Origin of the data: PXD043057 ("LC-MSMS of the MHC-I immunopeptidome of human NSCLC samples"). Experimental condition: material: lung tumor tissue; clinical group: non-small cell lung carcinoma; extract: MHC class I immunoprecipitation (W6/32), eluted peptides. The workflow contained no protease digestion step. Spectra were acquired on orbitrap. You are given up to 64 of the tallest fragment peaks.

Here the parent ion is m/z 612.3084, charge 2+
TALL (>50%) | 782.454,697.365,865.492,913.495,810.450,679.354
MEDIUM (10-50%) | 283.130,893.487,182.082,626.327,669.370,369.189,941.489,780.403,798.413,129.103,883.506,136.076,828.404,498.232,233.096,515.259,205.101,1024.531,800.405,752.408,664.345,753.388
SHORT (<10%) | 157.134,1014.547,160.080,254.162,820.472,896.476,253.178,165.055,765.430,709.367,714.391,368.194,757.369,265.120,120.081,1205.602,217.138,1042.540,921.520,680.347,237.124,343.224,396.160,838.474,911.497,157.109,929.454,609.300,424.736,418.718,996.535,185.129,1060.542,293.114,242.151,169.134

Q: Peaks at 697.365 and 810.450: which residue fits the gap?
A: Gap: 113.085 | Match: leucine or isoleucine (L/I) | Residue mass: 113.084

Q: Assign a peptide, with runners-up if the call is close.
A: RPDEKAIMTY
How sure: 0.99

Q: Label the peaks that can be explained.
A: y1 = 182.082 | y2 = 283.130 | b2 = 254.162 | b3 = 369.189 | b4 = 498.232 | b5 = 626.327 | b6 = 697.365 | b7 = 810.450 | b8 = 941.489 | b9 = 1042.540 | y2-H2O = 265.120 | y3-H2O = 396.160 | y6-NH3 = 709.367 | b5-NH3 = 609.300 | b6-H2O = 679.354 | b9-H2O = 1024.531 | a6 = 669.370 | a7 = 782.454 | a8 = 913.495 | a9 = 1014.547 | internal AI-CO = 157.134 | internal AI = 185.129 | internal MT-CO = 205.101 | internal MT = 233.096 | immonium Y = 136.076

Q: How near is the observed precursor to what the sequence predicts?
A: Against the calculated m/z of 612.3081, the error is +0.5 ppm.

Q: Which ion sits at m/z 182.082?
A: That peak, m/z 182.082, is y1: the last residue (Y), charge 1+.